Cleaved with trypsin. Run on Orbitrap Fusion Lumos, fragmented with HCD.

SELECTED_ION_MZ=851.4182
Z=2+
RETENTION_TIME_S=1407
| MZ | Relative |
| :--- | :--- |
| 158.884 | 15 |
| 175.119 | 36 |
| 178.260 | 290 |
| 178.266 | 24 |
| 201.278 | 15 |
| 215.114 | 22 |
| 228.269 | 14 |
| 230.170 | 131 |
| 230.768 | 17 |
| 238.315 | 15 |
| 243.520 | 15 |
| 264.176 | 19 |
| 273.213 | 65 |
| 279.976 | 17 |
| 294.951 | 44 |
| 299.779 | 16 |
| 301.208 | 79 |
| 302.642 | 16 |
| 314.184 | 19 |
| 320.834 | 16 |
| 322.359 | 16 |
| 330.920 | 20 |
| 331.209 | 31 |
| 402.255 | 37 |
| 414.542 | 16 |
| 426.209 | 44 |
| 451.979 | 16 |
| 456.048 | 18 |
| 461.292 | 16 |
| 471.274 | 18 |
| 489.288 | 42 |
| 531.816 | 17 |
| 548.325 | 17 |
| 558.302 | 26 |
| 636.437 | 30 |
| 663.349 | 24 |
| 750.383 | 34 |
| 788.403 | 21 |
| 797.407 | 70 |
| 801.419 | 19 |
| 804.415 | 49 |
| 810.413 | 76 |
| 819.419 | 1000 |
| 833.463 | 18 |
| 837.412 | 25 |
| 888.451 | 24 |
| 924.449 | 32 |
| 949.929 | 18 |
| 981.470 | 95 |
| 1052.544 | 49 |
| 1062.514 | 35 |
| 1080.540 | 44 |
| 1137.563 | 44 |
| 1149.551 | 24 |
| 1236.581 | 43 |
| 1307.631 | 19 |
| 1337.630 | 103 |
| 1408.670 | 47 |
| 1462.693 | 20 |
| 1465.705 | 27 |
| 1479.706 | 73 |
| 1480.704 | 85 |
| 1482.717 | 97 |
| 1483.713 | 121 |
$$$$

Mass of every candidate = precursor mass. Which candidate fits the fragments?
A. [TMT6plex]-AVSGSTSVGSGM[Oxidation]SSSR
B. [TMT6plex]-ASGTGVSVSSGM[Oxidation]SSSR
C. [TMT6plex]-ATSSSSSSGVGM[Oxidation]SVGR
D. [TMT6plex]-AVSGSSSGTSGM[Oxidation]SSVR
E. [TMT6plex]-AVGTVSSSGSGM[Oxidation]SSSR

Option C. The number of matched b and y ions is 2 for A, 2 for B, 12 for C, 2 for D and 2 for E.

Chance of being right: 99%
Fragment ions: y1 (175.119), y3 (331.209), b1 (301.208), b2 (402.255), b3 (489.288), b5 (663.349), b6 (750.383), b7 (837.412), b8 (924.449), b9 (981.470), b10 (1080.540), b11 (1137.563), y2-NH3 (215.114), y3-NH3 (314.184), y6-CH4SO (558.302), y9-CH4SO (801.419), y10-CH4SO (888.451), y12-CH4SO (1062.514), y13-CH4SO (1149.551), y14-CH4SO (1236.581), y15-CH4SO (1337.630), b3-H2O (471.274), b13-CH4SO (1307.631), a1 (273.213), a3 (461.292), a10 (1052.544), precursor-CH4SO^2 (819.419), cleaved tag (230.170)